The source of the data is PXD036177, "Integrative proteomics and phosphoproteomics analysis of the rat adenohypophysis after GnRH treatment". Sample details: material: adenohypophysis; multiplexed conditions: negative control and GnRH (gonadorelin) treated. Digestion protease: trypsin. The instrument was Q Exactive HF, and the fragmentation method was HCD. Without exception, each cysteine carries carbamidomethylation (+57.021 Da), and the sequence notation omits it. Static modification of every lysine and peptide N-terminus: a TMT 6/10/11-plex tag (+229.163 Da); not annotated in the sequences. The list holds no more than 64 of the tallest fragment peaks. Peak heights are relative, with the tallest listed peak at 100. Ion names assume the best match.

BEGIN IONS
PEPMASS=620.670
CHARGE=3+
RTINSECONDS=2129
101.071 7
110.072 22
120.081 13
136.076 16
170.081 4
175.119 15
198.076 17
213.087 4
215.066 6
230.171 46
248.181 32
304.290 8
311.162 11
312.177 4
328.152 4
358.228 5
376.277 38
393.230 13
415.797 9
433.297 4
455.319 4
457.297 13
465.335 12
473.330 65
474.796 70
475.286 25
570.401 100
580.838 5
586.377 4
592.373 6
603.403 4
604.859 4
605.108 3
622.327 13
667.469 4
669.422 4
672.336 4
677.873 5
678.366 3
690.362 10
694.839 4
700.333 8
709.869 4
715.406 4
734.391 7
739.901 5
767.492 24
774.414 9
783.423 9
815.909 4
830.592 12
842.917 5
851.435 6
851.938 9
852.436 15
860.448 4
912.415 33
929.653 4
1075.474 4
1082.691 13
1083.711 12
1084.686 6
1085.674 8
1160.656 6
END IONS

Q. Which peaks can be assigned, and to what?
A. y6++ 474.80; y2 473.33; tag ion 230.17; y1 376.28; b5 912.42; imm(Y) 136.08; imm(F) 120.08; b1 393.23; b3 700.33; y10++ 734.39; y8 1160.66; y8++ 580.84; y4-NH3 669.42; a3 672.34; b6 1075.47; y2-H2O 455.32

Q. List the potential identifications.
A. YCFPN[+0.9840]YVGRPK
Certainty: 99%
Alternative assignments: nothing close

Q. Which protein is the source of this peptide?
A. Alpha-centractin (Actr1a, P85515), residues 33 to 43 (shared; other genes: 2).